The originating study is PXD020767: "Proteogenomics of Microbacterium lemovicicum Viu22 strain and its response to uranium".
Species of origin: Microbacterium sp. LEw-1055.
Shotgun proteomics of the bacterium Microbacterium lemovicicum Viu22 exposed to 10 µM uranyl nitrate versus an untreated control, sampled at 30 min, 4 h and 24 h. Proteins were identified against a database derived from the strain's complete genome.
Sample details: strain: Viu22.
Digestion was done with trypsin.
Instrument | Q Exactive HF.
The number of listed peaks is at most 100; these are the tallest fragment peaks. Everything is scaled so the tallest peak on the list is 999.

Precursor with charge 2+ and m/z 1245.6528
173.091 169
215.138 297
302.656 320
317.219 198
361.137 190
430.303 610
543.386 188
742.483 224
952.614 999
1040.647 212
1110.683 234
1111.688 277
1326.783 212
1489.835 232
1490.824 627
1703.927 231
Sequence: EIATGSDLDVYSEASPLGAAILGLK - 90%
Modifications: none; Monoisotopic mass: 2489.2901 Da; Precursor error: +0.4 ppm; Precursor neutral mass: 2489.291 Da
Fragment assignments: 317.219 is y3; 430.303 is y4; 543.386 is y5; 742.483 is y8; 952.614 is y10; 1110.683 is y12; 1326.783 is y14; 1489.835 is y15; 1703.927 is y17; 215.138 is a2; 173.091 is int AT; 361.137 is int TGSD; 1111.688 is y12 iso1